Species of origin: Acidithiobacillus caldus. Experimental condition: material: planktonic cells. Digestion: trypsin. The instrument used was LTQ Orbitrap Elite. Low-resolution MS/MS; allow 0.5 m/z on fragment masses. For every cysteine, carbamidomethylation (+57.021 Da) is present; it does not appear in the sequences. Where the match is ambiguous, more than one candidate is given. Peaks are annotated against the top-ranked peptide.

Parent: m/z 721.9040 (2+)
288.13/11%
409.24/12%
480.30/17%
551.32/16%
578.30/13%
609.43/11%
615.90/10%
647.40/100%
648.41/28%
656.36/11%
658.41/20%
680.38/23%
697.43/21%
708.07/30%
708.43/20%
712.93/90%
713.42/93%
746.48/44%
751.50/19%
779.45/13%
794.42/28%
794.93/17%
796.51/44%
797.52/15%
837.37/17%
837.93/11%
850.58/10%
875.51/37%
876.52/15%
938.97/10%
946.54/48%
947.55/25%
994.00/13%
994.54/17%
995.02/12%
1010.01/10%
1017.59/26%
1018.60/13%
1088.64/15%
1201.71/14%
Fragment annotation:
y2: 288.13
b4-NH3: 409.24
b5-NH3: 480.30
b6-NH3: 551.32
y5: 647.40
y5 isotope: 648.41
b7-NH3: 680.38
b7: 697.43
p-H2O 2+: 712.93
y6: 746.48
b8-NH3: 779.45
b8: 796.51
b8 isotope: 797.52
y7: 875.51
y8: 946.54
y8 isotope: 947.55
y9: 1017.59
y9 isotope: 1018.60
y10: 1088.64
y11: 1201.71
Peptide: QILAAAEVPFDIR
Estimated probability: 0.99
Could also be: nothing close
Molecular formula: C66H107N17O19
Share of listed intensity explained: 61%
Bond coverage: 8 of 12
Protein match: Small ribosomal subunit protein uS13 (rpsM, A0A1E7YU52)
Residues: 32-44
Observed mass: 1441.793 Da